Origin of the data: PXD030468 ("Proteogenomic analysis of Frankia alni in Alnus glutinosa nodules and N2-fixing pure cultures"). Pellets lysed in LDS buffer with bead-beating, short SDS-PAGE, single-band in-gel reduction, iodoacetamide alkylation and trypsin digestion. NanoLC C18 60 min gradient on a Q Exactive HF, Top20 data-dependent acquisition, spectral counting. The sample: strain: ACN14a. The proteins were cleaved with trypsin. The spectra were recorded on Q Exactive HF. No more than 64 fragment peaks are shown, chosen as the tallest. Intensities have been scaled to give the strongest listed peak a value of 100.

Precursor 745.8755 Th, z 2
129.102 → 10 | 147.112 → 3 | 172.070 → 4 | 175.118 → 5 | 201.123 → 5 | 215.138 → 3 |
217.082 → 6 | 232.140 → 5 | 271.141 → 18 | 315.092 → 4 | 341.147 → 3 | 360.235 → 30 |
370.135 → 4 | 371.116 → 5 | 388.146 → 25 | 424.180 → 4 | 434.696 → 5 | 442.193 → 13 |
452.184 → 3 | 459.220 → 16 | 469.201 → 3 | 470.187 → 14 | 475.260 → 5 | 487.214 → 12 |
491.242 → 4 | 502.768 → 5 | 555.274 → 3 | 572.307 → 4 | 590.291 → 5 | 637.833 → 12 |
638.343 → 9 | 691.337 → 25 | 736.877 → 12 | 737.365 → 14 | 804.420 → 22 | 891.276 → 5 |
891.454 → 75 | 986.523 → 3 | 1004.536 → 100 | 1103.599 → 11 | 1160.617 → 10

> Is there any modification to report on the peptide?
No modifications to list.

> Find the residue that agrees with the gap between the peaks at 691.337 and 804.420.
The residue mass of leucine or isoleucine (L/I) is 113.084, which matches the gap of 113.083.

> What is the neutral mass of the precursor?
In daltons, 1489.736, from (m/z − 1.00728) × 2.

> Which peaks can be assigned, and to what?
- y1+ +R, 175.118
- y2+ +G, 232.140
- y3+ +K, 360.235
- y4+ +D, 475.260
- y5+ +D, 590.291
- y6+ +T, 691.337
- y7+ +L, 804.420
- y8+ +S, 891.454
- y9+ +L, 1004.536
- y9++, 502.768
- y10+ +V, 1103.599
- y11+ +G, 1160.617
- y12++ +N, 637.833
- b2+ +TD, 217.082
- b4+ +NG, 388.146
- b5+ +V, 487.214
- y9-H2O+, 986.523
- y11-NH3++, 572.307
- b4-H2O+, 370.135
- b4-NH3+, 371.116
- b5-H2O+, 469.201
- b5-NH3+, 470.187
- a5+, 459.220
- precursor-H2O++, 736.877
- precursor-NH3++, 737.365
- internal NG, 172.070
- internal LS, 201.123
- internal LT, 215.138
- internal NGV, 271.141

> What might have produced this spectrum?
TDNGVLSLTDDKGR
Reliability: 99%

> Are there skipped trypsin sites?
Missed sites: 1, after K12.